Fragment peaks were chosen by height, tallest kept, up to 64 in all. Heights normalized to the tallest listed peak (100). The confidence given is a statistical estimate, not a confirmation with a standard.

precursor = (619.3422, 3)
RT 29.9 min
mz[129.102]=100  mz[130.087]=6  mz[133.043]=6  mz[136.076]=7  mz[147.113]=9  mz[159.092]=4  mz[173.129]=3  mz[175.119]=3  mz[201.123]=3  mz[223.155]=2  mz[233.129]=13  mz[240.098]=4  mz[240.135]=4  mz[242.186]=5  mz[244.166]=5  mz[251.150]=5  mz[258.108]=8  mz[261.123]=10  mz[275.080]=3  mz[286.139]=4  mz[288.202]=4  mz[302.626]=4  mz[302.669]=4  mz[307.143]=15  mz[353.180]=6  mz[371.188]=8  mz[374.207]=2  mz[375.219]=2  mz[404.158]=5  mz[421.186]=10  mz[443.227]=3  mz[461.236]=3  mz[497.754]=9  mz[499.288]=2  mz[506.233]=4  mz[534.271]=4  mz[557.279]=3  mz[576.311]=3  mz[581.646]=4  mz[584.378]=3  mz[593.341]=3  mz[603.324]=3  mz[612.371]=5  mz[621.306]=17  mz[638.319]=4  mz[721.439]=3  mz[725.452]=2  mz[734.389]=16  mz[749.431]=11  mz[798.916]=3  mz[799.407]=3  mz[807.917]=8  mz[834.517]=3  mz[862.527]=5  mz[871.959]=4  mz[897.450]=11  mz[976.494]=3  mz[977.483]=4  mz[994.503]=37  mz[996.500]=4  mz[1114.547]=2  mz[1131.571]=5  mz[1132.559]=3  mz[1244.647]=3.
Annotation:
147.113: y(1)
307.143: y(2)
421.186: y(3)
534.271: y(4)
621.306: y(5)
734.389: y(6)
897.450: y(7)
994.503: y(8)
497.754: y(8)^2
1131.571: y(9)
1244.647: y(10)
807.917: y(13)^2
871.959: y(14)^2
581.646: y(14)^3
242.186: b(2)
499.288: b(4)
612.371: b(5)
725.452: b(6)
129.102: y(1)-H2O
130.087: y(1)-NH3
404.158: y(3)-NH3
976.494: y(8)-H2O
977.483: y(8)-NH3
557.279: y(9)-H2O^2
798.916: y(13)-H2O^2
799.407: y(13)-NH3^2
584.378: a(5)
173.129: int LS-CO
201.123: int LS
223.155: int LH-CO
233.129: int PY-CO
240.098: int EQ-H2O
251.150: int LH
258.108: int EQ
261.123: int PY
275.080: int NC(+57.02)
374.207: int PYL
461.236: int PYLS
133.043: Imm-C(cam)
136.076: Imm-Y
Putative peptide: IKEQLLHPYLSLNC(+57.02)K
P(correct): 0.99
Modified residues: carbamidomethylation on C14
Cleavages seen: 13 of 14
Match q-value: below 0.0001
Residues whose order the peaks leave open: E3-Q4

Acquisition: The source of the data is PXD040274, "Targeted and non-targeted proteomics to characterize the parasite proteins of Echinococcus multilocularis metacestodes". Sample from Echinococcus multilocularis. Proteolysis: trypsin. The experiment used HCD for fragmentation.